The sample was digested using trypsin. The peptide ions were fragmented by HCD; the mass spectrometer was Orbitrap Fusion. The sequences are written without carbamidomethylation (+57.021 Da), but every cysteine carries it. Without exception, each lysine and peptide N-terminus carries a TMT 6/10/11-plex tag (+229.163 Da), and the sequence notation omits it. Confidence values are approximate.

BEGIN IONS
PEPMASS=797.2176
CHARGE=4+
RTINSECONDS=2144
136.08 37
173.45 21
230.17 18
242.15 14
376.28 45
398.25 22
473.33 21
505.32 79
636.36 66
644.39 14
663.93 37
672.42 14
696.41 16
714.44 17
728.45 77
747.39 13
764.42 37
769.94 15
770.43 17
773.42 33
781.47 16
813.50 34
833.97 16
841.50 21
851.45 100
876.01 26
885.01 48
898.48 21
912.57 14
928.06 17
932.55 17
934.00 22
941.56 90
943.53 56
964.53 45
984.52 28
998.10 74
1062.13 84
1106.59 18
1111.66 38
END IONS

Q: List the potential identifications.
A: VGNLTVVGKEPESILQVLSQMEK (firm, 99%)

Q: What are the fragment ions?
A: y1 (376.28); y2 (505.32); y3 (636.36); y4 (764.42); y5 (851.45); y6 (964.53); b5 (714.44); b6 (813.50); b7 (912.57); b9^2+ (663.93); b10^2+ (728.45); b12^2+ (841.50); b13^2+ (885.01); b14^2+ (941.56); b15^2+ (998.10); b16^2+ (1062.13); b17^2+ (1111.66); y4-17 (747.39); b13-18^2+ (876.01); b14-18^2+ (932.55); int(LQ) (242.15); tag ion (230.17)